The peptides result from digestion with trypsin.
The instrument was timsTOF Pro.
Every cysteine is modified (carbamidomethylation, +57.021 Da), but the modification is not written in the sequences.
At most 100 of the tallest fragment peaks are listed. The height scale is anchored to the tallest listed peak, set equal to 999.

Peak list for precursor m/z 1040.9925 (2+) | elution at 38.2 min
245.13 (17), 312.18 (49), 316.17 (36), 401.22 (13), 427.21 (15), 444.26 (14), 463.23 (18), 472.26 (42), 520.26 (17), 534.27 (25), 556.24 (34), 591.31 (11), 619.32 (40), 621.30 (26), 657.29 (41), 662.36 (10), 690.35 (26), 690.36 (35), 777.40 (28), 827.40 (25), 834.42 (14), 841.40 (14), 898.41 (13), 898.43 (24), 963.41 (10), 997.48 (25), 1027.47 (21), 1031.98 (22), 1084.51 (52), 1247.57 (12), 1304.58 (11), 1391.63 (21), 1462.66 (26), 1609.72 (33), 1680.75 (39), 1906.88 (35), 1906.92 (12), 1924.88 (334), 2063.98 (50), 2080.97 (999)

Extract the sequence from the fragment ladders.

A neutral mass of 2079.970 Da follows from the precursor at m/z 1040.9925 with charge 2+.

The y ions, taken from the C-terminus, build up from water plus a proton (19.018):
y2 312.18: +293.16 = maybe H + R; order not shown
y3 427.21: +115.03 = D
y4 556.24: +129.03 = E
y5 657.29: +101.05 = T
y7 827.40: +170.11 = maybe A + V, or G + L/I; order not shown
y8 898.43: +71.03 = A
y9 1027.47: +129.04 = E
y10 1084.51: +57.04 = G
y11 1247.57: +163.06 = Y
y12 1304.58: +57.01 = G
y13 1391.63: +87.05 = S
y14 1462.66: +71.03 = A
y15 1609.72: +147.06 = F
y16 1680.75: +71.03 = A
y18 1924.88: +244.13 = maybe F + P, or L/I + M; order not shown
From the final y ion to the whole peptide (MH+): 156.10 = maybe R, or G + V; order not shown

The b-ion series, read from the N-terminus, with a start of 1.007 (one proton):
b ion 401.22: +400.21 = a gap (residues unknown)
b ion 472.26: +71.04 = A
b ion 619.32: +147.06 = F
b ion 690.36: +71.04 = A
b ion 777.40: +87.04 = S
b ion 834.42: +57.02 = G
b ion 997.48: +163.06 = Y
b ion 1906.88: +909.40 = a gap (residues unknown)
Going from the last b ion to the whole peptide (MH+ minus water): 156.09 = R

b 1906.88 plus y 312.18 differs from the neutral mass plus two protons by 137.07 = H

Reading, N- to C-terminus: <156.10><244.13>AFASGYGEA<170.11>TEDHR (unresolved stretches are given as masses).

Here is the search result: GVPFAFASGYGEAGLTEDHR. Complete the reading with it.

- GV: calculated 156.090, observed 156.10
- PF: calculated 244.121, observed 244.13
- GL: calculated 170.106, observed 170.11
Whole peptide: calculated 2079.965 Da, measured 2079.970.

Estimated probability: 99%
Fragment ions:
- y2, 312.18
- y3, 427.21
- y4, 556.24
- y5, 657.29
- y7, 827.40
- y8, 898.43
- y9, 1027.47
- y10, 1084.51
- y11, 1247.57
- y12, 1304.58
- y13, 1391.63
- y14, 1462.66
- y15, 1609.72
- y16, 1680.75
- y18, 1924.88
- b4, 401.22
- b5, 472.26
- b6, 619.32
- b7, 690.36
- b8, 777.40
- b9, 834.42
- b10, 997.48
- b19, 1906.88
- a5, 444.26
- a7, 662.36
- precursor-H2O++, 1031.98
- precursor, 2080.97
- int PF, 245.13
- int PFA, 316.17
- int PFAF, 463.23
- int PFAFA, 534.27
- int PFAFAS, 621.30